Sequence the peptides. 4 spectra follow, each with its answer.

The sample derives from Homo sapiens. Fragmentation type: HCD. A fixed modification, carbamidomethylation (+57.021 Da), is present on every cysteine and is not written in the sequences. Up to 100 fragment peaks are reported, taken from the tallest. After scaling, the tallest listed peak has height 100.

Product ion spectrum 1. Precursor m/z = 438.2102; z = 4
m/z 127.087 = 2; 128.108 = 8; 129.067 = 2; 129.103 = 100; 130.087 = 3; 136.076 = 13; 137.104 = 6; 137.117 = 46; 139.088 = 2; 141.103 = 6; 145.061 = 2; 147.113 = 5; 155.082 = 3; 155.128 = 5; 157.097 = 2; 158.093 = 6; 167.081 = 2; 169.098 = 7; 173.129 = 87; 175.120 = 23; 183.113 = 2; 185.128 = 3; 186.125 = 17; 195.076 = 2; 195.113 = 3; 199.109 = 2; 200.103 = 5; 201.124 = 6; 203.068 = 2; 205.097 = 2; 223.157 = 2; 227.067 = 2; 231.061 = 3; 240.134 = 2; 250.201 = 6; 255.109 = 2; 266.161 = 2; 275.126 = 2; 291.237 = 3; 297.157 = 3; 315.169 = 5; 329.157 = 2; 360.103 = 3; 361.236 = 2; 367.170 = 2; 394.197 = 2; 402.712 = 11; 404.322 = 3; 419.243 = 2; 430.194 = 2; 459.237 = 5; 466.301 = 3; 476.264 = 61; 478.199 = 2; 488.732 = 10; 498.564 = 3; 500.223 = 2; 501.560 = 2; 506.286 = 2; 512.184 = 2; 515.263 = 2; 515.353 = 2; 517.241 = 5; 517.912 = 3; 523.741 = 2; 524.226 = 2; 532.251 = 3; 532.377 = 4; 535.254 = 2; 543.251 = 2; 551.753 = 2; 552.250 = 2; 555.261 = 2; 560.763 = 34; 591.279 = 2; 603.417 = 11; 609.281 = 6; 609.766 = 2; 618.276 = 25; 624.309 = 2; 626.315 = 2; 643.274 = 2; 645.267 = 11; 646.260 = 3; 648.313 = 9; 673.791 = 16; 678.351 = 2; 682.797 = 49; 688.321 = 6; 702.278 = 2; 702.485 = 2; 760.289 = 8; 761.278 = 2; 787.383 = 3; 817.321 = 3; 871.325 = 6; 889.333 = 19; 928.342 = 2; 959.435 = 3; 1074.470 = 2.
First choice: SLGKEDGSGDRGDGPFR
How sure: 0.99
What each peak is:
127.09,int. GP-CO
145.06,int. GS
155.08,int. GP
158.09,y1-NH3
173.13,a2
175.12,y1
183.11,b2-H2O
186.13,int. GK
201.12,b2
240.13,b3-H2O
297.16,int. GKE-H2O
315.17,int. GKE
329.16,int. GDR
394.20,y7-NH3^2+
402.71,y7^2+
419.24,y3
430.19,int. GKED
459.24,y4-NH3
476.26,y4
488.73,y9^2+
517.24,y15^3+
523.74,y10-NH3^2+
532.25,y10^2+
543.25,b11-NH3^2+
552.25,y11-NH3^2+
560.76,y11^2+
609.77,y12-NH3^2+
618.28,y12^2+
648.31,y6
673.79,y13-H2O^2+
682.80,y13^2+
787.38,y7-NH3
959.44,y9-NH3

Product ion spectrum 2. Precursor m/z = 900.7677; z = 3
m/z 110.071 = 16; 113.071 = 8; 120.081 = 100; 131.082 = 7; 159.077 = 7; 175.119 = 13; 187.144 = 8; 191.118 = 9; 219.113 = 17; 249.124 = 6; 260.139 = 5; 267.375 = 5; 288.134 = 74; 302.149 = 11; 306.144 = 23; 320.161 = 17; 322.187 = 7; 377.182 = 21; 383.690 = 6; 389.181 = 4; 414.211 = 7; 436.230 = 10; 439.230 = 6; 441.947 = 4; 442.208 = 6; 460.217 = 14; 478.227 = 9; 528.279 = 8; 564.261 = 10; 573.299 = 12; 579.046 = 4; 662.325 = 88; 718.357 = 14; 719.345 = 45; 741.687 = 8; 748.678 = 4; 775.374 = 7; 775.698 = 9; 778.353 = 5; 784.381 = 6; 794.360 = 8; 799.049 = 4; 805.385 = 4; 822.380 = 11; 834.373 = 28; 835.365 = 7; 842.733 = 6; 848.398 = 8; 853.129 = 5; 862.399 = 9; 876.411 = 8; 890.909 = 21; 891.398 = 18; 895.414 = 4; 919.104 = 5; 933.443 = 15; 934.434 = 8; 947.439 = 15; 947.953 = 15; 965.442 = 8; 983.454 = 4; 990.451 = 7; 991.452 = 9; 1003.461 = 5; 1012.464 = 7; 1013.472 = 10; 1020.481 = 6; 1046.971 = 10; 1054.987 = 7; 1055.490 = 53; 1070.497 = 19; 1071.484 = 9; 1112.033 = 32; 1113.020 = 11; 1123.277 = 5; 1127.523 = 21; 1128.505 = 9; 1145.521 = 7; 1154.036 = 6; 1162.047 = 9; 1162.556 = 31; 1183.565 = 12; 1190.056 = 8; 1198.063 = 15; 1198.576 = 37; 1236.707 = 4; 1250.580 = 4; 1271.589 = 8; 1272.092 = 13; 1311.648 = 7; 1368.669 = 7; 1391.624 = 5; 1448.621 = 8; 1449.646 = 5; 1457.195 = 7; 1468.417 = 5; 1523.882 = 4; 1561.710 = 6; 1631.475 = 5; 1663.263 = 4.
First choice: GTFATLSELHCDKLHVDPEN(deam)FRL
How sure: 0.90
What each peak is:
110.07,imm. H
120.08,imm. F
131.08,a2
159.08,b2
288.13,b3-H2O
306.14,b3
377.18,b4
460.22,b5-H2O
478.23,b5
564.26,y9^2+
573.30,b6-H2O
662.33,y5-NH3
799.05,y20^3+
822.38,y13^2+
890.91,y14^2+
891.40,y7
947.44,y15^2+
1003.46,y16-NH3^2+
1046.97,y17-NH3^2+
1055.49,y17^2+
1112.03,y18^2+
1127.52,y9
1154.04,y19-NH3^2+
1162.56,y19^2+
1198.06,b21-H2O^2+
1271.59,y21^2+
1272.09,y21^2+ iso1

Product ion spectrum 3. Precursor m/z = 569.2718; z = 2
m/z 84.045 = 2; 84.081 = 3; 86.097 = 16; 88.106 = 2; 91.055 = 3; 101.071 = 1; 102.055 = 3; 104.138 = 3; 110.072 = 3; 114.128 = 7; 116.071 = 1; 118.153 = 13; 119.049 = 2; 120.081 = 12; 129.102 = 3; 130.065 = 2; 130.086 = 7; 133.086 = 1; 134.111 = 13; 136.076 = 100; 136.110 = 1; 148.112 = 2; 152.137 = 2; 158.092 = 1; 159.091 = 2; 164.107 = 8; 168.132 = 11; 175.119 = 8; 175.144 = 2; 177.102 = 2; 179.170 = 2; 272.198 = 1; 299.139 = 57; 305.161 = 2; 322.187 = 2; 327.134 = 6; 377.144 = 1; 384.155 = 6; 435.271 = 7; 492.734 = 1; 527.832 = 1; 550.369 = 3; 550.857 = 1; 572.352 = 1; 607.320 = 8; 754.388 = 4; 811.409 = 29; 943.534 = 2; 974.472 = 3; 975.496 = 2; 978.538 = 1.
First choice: YYGFGDIFR
How sure: 0.99
What each peak is:
86.10,imm. L/I
120.08,imm. F
136.08,imm. Y
158.09,y1-NH3
175.12,y1
299.14,a2
305.16,y2-NH3
322.19,y2
327.13,b2
377.14,int. GFGD
384.16,b3
435.27,y3
607.32,y5
754.39,y6
811.41,y7
974.47,y8

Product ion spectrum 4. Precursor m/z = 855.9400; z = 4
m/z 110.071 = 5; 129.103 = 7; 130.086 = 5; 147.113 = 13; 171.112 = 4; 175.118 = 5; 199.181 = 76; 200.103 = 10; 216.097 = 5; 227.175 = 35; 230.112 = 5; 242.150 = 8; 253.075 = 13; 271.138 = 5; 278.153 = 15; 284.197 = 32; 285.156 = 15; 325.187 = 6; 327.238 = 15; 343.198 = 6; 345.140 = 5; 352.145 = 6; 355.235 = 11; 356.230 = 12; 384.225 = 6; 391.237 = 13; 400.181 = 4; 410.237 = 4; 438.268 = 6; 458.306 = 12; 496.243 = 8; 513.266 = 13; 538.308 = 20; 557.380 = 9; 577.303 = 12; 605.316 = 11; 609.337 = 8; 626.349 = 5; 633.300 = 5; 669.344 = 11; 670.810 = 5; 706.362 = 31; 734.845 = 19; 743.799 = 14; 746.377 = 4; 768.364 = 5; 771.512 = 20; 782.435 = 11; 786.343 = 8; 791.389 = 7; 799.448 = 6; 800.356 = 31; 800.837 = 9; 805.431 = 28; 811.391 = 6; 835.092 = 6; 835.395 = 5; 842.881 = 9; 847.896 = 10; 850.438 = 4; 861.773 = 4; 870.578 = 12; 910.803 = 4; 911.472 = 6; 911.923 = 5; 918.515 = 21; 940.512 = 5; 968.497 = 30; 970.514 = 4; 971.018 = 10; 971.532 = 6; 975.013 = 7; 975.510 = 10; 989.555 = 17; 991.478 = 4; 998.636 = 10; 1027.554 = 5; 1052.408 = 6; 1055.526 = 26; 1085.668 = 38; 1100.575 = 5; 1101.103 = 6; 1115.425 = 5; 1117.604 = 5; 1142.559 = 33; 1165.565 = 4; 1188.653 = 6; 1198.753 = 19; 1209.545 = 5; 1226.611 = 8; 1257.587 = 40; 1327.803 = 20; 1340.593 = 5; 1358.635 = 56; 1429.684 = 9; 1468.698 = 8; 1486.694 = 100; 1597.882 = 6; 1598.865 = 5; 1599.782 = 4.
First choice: (ac)-ADKPRGFARGLDPERIIGATDSSGELMFLMK
How sure: 0.99
What each peak is:
129.10,y1-H2O
130.09,y1-NH3
147.11,y1
230.11,int. GAT
242.15,int. IGA
278.15,y2
284.20,int. IIG
343.20,int. IGAT
345.14,int. GATD
355.24,int. IIGA
391.24,y3
538.31,y4
669.34,y5
670.81,y12-H2O^2+
734.85,y14-H2O^2+
782.44,y6
791.39,y15-H2O^2+
911.47,y7
968.50,y8
1055.53,y9
1142.56,y10
1257.59,y11
1358.64,y12
1429.68,y13
1468.70,y14-H2O
1486.69,y14
1599.78,y15